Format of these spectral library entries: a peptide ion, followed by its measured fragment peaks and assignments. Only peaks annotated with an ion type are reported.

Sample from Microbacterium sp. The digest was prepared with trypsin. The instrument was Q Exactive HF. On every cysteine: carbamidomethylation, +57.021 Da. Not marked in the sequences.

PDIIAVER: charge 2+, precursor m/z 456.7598
70.066 97 Imm-P
86.097 10 Imm-L/I
175.119 23 y1
185.092 31 a2
213.087 100 b2
287.134 7 y2-NH3
298.177 3 a3
304.165 2 y2
326.169 32 b3
386.201 2 y3-NH3
403.230 9 y3
474.266 52 y4
587.351 48 y5
700.435 34 y6
815.457 23 y7
Assignment confidence: 0.99

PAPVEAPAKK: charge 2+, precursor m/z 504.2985
70.066 88 Imm-P
129.103 46 y1-H2O
141.103 99 a2
169.097 100 b2
169.134 67 internal PV-CO
197.129 48 internal PV
297.194 23 internal PAK
420.254 81 y8^2
443.299 48 y4
514.335 20 y5
643.380 56 y6
742.446 22 y7
839.509 89 y8
Assignment confidence: 0.99

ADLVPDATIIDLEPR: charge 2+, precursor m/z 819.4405
187.072 6 b2
272.169 21 y2
300.155 50 b3
514.300 9 y4
629.320 6 y5
956.536 6 y8
1027.575 9 y9
1239.661 100 y11
Assignment confidence: 0.99